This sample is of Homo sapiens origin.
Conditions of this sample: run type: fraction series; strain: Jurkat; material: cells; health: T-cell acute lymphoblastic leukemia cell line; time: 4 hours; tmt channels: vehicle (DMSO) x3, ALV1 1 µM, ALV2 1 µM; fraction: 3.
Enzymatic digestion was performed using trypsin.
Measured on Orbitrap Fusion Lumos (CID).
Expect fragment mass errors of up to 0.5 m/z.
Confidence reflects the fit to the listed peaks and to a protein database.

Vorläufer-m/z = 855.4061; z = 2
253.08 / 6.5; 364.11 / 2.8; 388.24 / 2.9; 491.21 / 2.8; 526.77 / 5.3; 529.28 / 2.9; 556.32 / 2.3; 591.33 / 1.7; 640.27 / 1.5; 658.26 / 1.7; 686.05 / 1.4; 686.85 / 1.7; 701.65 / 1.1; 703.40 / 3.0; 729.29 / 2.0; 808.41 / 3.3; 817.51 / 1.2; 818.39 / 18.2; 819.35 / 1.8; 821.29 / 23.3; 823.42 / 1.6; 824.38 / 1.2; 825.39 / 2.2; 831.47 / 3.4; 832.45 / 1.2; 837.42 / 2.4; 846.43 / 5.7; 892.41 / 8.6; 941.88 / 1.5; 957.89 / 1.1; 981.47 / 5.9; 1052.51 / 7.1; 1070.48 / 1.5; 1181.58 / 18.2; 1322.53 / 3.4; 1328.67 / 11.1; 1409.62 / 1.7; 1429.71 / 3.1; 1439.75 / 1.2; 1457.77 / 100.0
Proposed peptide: [+229.1629]-ASPAFDYAEFEPH (confidence 99%)
Modifications: a TMT 6/10/11-plex tag on the N-terminus; Calculated mass: 1708.7936 Da; Explained intensity: 77%; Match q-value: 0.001; Species: Homo sapiens; Order not shown by the fragments: A1-S2, P3-A4, P12-H13
Identified fragments:
253.08 / 6.5 y(2); 364.11 / 2.8 y(3)-18; 388.24 / 2.9 b(2); 491.21 / 2.8 unassigned; 526.77 / 5.3 unassigned; 529.28 / 2.9 y(4); 556.32 / 2.3 b(4); 591.33 / 1.7 unassigned; 640.27 / 1.5 unassigned; 658.26 / 1.7 y(5); 686.05 / 1.4 unassigned; 686.85 / 1.7 unassigned; 701.65 / 1.1 unassigned; 703.40 / 3.0 b(5); 729.29 / 2.0 y(6); 808.41 / 3.3 unassigned; 817.51 / 1.2 unassigned; 818.39 / 18.2 b(6); 819.35 / 1.8 b(6) 13C; 821.29 / 23.3 unassigned; 823.42 / 1.6 unassigned; 824.38 / 1.2 unassigned; 825.39 / 2.2 unassigned; 831.47 / 3.4 unassigned; 832.45 / 1.2 unassigned; 837.42 / 2.4 unassigned; 846.43 / 5.7 precursor-18^2; 892.41 / 8.6 y(7); 941.88 / 1.5 unassigned; 957.89 / 1.1 unassigned; 981.47 / 5.9 b(7); 1052.51 / 7.1 b(8); 1070.48 / 1.5 unassigned; 1181.58 / 18.2 b(9); 1322.53 / 3.4 y(11); 1328.67 / 11.1 b(10); 1409.62 / 1.7 unassigned; 1429.71 / 3.1 a(11); 1439.75 / 1.2 unassigned; 1457.77 / 100.0 b(11)